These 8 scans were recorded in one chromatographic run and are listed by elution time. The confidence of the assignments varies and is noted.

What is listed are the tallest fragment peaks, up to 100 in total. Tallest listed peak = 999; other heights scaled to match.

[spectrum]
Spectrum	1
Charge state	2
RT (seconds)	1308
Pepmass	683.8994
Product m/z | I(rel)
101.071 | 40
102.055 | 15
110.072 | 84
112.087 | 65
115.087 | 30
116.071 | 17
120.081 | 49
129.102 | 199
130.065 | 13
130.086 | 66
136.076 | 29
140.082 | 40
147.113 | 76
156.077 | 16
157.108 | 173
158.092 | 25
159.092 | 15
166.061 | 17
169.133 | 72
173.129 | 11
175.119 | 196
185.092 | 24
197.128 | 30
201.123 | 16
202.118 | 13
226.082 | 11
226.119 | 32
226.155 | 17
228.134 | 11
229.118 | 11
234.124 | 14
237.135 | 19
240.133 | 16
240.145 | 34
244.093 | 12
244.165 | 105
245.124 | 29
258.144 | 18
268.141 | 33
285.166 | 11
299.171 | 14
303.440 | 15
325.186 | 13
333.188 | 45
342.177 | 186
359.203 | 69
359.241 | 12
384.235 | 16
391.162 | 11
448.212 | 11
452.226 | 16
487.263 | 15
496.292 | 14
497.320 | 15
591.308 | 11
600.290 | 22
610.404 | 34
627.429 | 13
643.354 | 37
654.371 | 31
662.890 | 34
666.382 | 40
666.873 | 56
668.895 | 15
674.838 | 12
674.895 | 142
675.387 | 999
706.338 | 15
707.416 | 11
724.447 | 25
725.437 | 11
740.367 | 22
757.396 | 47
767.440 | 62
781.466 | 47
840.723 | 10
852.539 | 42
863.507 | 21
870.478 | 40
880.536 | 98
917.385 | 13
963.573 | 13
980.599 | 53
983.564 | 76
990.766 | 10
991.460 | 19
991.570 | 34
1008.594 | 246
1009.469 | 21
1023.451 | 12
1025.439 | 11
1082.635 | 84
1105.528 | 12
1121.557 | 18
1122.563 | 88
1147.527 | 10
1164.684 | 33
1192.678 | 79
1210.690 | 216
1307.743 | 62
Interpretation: RQVLLNGVQPSR [99%]
Share of listed intensity explained: 65%; Stretches of unproven order: P10-S11
Annotated peaks:
  101.071 immonium Q
  112.087 immonium R-17
  157.108 y1-18
  158.092 y1-17
  175.119 y1
  185.092 internal PS
  226.119 internal QP
  228.134 internal QV
  245.124 y2-17
  268.141 b2-17
  285.166 b2
  325.186 internal VQP
  342.177 y3-17
  359.203 y3
  384.235 b3
  487.263 y4
  496.292 b9-17^2+
  497.320 b4
  610.404 b5
  643.354 y6
  674.895 precursor-18^2+
  675.387 precursor-17^2+
  707.416 b6-17
  724.447 b6
  740.367 y7-17
  757.396 y7
  781.466 b7
  852.539 a8
  863.507 b8-17
  870.478 y8
  880.536 b8
  980.599 a9
  983.564 y9
  991.570 b9-17
  1008.594 b9
  1082.635 y10
  1164.684 a11
  1192.678 b11
  1210.690 y11

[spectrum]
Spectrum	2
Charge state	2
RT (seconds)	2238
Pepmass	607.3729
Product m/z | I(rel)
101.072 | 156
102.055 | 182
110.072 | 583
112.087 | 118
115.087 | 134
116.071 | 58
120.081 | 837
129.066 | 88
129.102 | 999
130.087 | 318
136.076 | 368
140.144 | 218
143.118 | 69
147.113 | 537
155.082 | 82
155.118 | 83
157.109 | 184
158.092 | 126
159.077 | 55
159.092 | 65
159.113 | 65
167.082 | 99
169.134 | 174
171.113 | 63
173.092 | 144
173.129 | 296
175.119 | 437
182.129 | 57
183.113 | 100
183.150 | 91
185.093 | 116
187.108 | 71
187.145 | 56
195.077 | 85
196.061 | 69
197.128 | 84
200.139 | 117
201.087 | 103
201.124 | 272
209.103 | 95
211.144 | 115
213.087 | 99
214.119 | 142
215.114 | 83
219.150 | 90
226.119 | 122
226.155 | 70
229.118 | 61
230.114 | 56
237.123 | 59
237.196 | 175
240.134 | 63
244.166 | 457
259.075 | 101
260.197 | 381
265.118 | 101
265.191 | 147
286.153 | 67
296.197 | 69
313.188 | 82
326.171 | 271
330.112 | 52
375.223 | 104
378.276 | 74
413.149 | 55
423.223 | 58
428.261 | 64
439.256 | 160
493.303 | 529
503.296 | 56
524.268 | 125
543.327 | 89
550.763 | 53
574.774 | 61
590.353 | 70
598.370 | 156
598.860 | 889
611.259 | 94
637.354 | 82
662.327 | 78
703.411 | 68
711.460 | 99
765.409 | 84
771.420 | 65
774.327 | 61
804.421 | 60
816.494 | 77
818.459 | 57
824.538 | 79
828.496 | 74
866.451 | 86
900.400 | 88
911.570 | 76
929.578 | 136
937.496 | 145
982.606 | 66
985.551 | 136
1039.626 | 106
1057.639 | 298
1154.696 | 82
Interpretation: RQLLSLLSAGR [99%]
Share of listed intensity explained: 21%; Stretches of unproven order: none
Annotated peaks:
  101.072 immonium Q
  112.087 immonium R-17
  157.109 y1-18
  158.092 y1-17
  175.119 y1
  215.114 y2-17
  286.153 y3-17
  503.296 y5
  598.370 b5
  598.860 precursor-17^2+
  703.411 y7
  711.460 b6
  816.494 y8
  824.538 b7
  911.570 b8
  929.578 y9
  982.606 b9
  1039.626 b10
  1057.639 y10

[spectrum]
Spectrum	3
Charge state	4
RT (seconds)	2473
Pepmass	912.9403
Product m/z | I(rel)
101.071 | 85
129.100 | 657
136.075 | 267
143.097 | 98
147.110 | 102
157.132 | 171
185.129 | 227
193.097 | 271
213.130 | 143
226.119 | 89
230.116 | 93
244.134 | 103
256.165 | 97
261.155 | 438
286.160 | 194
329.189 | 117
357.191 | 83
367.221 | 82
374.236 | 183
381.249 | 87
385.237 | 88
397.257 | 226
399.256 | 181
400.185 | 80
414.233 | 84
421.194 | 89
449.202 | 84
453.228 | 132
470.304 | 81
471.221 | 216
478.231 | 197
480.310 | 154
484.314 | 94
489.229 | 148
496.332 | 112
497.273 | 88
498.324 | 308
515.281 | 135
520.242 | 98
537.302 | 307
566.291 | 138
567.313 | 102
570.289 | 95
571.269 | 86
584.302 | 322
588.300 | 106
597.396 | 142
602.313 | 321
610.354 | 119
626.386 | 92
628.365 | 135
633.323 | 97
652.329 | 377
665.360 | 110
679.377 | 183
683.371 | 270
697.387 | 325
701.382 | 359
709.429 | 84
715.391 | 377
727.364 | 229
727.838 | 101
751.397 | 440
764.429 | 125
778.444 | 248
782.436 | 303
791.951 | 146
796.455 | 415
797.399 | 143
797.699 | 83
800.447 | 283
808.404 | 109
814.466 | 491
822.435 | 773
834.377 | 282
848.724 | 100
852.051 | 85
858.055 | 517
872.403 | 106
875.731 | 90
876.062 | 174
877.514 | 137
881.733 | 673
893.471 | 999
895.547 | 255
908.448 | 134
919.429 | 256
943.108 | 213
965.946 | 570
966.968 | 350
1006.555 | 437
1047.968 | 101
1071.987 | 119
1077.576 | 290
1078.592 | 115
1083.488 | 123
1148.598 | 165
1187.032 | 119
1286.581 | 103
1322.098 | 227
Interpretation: no peptide assigned

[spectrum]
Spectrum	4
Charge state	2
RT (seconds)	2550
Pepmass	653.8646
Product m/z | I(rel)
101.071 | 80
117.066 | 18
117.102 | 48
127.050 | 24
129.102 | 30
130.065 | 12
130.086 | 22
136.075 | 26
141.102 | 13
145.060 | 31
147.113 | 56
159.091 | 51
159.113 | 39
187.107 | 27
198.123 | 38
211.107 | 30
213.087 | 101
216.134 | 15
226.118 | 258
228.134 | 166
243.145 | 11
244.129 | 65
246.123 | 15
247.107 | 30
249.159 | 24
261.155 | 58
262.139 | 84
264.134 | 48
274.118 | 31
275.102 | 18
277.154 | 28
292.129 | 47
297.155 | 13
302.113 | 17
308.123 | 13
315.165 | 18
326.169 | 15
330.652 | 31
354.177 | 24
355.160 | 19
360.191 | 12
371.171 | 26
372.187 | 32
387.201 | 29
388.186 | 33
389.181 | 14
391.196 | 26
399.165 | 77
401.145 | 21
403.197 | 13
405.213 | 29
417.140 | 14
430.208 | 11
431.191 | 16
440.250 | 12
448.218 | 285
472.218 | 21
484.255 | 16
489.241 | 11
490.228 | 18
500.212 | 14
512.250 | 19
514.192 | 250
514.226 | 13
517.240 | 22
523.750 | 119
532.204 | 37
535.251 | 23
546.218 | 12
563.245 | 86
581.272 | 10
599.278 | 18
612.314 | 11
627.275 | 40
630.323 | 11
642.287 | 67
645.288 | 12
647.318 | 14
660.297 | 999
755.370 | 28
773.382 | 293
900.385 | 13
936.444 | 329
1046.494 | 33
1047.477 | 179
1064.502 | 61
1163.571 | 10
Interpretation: unassigned
Some peaks fit a peptide that may have been co-isolated: GSVQYLPDWDK [z=2] - b2 145.060, y1 147.113, b3 244.129, y2 262.139, b4 372.187, y3 448.218, b5 535.251, y4 563.245, y5 660.297, y6 773.382, y7 936.444, b9 1046.494, y8 1064.502, y9 1163.571

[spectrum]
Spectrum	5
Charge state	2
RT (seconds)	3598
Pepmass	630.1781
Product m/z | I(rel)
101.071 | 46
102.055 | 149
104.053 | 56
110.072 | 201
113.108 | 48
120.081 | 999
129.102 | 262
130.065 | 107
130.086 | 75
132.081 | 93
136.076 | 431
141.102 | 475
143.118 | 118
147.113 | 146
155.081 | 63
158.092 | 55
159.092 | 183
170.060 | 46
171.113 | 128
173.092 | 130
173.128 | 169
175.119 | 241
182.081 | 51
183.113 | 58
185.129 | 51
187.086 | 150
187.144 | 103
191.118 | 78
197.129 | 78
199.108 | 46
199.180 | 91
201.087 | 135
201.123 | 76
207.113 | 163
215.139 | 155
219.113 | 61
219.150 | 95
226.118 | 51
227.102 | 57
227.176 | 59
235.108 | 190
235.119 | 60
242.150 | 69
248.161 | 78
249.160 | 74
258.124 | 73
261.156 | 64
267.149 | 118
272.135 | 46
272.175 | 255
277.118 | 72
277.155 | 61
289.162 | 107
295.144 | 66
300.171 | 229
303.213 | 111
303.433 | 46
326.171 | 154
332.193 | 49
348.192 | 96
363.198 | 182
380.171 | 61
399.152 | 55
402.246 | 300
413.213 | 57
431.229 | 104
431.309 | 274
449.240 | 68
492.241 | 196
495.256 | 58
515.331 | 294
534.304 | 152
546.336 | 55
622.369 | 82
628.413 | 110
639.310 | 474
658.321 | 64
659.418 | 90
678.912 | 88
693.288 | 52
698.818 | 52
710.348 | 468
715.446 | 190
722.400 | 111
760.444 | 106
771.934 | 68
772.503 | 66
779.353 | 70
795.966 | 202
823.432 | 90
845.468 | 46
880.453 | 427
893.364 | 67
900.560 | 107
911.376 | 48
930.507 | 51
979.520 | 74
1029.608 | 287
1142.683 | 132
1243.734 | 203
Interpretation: not identified
Some peaks fit a peptide that may have been co-isolated: LWAYLTIEQLLDKRK [z=3] - y1 147.113, b2 300.171, y2 303.213, y3 431.309, y4 546.336, y5 659.418, y6 772.503, y7 900.560, y8 1029.608, y9 1142.683, y10 1243.734

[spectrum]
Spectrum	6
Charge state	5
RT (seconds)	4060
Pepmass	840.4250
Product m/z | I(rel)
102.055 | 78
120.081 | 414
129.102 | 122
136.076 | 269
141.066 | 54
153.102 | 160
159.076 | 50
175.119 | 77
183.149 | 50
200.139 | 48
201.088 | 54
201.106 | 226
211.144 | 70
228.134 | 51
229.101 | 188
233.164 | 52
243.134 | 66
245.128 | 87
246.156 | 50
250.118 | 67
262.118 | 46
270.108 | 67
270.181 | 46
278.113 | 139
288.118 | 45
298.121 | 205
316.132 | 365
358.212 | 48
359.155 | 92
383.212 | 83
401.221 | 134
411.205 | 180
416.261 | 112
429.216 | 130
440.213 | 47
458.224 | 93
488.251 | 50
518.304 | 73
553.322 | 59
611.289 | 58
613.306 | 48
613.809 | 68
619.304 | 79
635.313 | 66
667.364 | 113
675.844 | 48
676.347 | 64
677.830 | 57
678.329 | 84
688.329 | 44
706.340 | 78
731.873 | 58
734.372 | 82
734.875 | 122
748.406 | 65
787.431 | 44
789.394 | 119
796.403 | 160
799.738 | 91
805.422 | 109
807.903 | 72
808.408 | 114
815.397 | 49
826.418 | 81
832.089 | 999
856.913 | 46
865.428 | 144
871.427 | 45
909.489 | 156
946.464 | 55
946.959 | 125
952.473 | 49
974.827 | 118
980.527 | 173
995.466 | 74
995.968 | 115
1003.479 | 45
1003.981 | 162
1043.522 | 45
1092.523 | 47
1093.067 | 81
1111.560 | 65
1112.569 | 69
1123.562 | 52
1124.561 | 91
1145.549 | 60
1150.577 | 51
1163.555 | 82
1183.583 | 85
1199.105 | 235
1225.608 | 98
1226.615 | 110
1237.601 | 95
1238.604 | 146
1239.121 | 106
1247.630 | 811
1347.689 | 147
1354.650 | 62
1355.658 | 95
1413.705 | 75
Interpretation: GTEAVGSTFLEAIPMSLPPDVEFNRPFLC[+57.0215]ILYDRNTK [90%]
Share of listed intensity explained: 52%; Stretches of unproven order: G1-T2, G6-E11, P14-M15, S16-L17, E22-L31, Y32-D33, R34-K37
Annotated peaks:
  102.055 immonium E
  120.081 immonium F
  129.102 y1-18
  136.076 immonium Y
  141.066 b2-18
  159.076 b2
  183.149 internal IP-28
  201.088 internal EA
  201.106 internal PM-28
  211.144 internal IP
  228.134 internal AVG
  229.101 internal PM
  243.134 internal LE
  262.118 internal FN
  270.108 b3-18
  288.118 b3
  298.121 internal PMS-18
  316.132 internal PMS
  359.155 b4
  429.216 internal IPMS
  440.213 b5-18
  458.224 b5
  518.304 y4
  796.403 y6
  799.738 y19^3+
  832.089 y20^3+
  974.827 y24^3+
  1043.522 y16^2+
  1092.523 b11
  1093.067 y17^2+
  1145.549 b12-18
  1150.577 y18^2+
  1163.555 b12
  1199.105 y19^2+
  1239.121 y20-17^2+
  1247.630 y20^2+
  1347.689 y22^2+
Likely also present: FPLYNLGFGNNLNYNFLENMALENHGLAR [z=4] - y1 175.119, b2 245.128, y2 246.156, b3 358.212, y4 416.261, y5 553.322, y6 667.364, b6 748.406, b7 805.422, y8 909.489, y9 980.527, y10 1111.560, b10 1123.562, y11 1225.608, b11 1237.601, y12 1354.650

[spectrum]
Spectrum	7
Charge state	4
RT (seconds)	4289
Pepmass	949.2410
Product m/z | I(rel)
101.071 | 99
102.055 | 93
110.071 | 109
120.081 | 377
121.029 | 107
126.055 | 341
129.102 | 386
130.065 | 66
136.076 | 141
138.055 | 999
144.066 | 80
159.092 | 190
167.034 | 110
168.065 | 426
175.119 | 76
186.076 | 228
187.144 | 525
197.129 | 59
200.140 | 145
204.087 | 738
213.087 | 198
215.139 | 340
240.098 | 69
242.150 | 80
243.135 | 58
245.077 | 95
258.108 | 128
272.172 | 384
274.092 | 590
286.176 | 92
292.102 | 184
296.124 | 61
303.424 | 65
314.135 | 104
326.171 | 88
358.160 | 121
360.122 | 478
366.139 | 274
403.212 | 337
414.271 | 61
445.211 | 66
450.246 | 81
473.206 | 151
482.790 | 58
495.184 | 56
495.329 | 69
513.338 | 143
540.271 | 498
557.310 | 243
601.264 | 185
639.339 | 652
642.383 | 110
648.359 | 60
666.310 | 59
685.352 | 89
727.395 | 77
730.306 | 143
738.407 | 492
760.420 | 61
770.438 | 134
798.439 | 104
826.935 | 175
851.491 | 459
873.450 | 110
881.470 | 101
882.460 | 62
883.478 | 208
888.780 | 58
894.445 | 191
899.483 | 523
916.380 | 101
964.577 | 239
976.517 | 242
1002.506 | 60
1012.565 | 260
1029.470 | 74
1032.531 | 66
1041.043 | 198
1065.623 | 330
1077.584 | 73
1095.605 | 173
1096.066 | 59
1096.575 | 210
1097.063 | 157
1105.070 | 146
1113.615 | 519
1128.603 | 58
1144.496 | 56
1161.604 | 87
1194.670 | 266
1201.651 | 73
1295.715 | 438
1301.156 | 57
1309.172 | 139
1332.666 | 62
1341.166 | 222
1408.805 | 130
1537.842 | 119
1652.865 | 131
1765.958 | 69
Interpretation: TLAKVEQELTPDM[+15.9949]LQEWLDELTETLLVVHMPR [99%]
Share of listed intensity explained: 65%; Stretches of unproven order: T1-L2, P11-M13
Annotated peaks:
  101.071 immonium Q
  102.055 immonium E
  110.071 immonium H
  159.092 immonium W
  175.119 y1
  187.144 a2
  197.129 b2-18
  200.140 internal AK
  213.087 internal PD
  215.139 b2
  240.098 internal EQ-18
  242.150 internal LQ
  243.135 internal EL
  245.077 internal DE
  258.108 internal EQ
  272.172 y2
  286.176 b3
  296.124 internal TPD-18
  314.135 internal TPD
  358.160 internal LDE
  360.122 internal PDM[+15.9949]
  403.212 y3
  414.271 b4
  450.246 b8^2+
  473.206 internal PDM[+15.9949]L
  482.790 y8^2+
  495.329 b5-18
  513.338 b5
  540.271 y4
  557.310 b10^2+
  601.264 internal PDM[+15.9949]LQ
  639.339 y5
  642.383 b6
  648.359 y11^2+
  730.306 internal PDM[+15.9949]LQE
  738.407 y6
  760.420 y13-18^2+
  770.438 b7
  826.935 y14^2+
  851.491 y7
  881.470 b8-18
  882.460 b8-17
  883.478 y15^2+
  894.445 y22^3+
  899.483 b8
  964.577 y8
  976.517 y16^2+
  1012.565 b9
  1032.531 y17-17^2+
  1041.043 y17^2+
  1065.623 y9
  1095.605 b10-18
  1096.066 y18-18^2+
  1105.070 y18^2+
  1113.615 b10
  1161.604 y19^2+
  1194.670 y10
  1295.715 y11
  1309.172 y22-64^2+
  1332.666 y22-17^2+
  1341.166 y22^2+
  1408.805 y12
  1537.842 y13
  1652.865 y14
  1765.958 y15

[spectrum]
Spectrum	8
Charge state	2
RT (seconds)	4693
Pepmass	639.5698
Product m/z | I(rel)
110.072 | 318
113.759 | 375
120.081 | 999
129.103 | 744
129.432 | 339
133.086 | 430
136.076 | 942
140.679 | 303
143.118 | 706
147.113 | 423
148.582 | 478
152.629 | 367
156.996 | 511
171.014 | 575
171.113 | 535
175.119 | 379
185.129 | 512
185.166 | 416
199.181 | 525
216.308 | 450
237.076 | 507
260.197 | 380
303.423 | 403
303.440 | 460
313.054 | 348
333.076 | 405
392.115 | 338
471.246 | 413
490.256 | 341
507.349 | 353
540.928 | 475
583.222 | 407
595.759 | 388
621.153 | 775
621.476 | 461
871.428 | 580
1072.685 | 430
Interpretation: no confident match

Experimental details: Species listed for the study: Homo sapiens and Mycobacterium tuberculosis H37Rv. Proof-of-concept study testing whether pulmonary tuberculosis can be diagnosed from exhaled breath condensate (EBC) by detecting Mycobacterium tuberculosis lipids, lipoarabinomannan and proteins. Label-free proteomics compared individual EBCs from smear-positive adult TB patients and culture- or smear-positive children with healthy adults, healthy children and adults with bacterial pneumonia, and followed some children during anti-TB treatment. The sample: material: exhaled breath condensate; extract: total protein, trypsin digest. Protein digestion was performed with trypsin. Run on Q Exactive HF-X.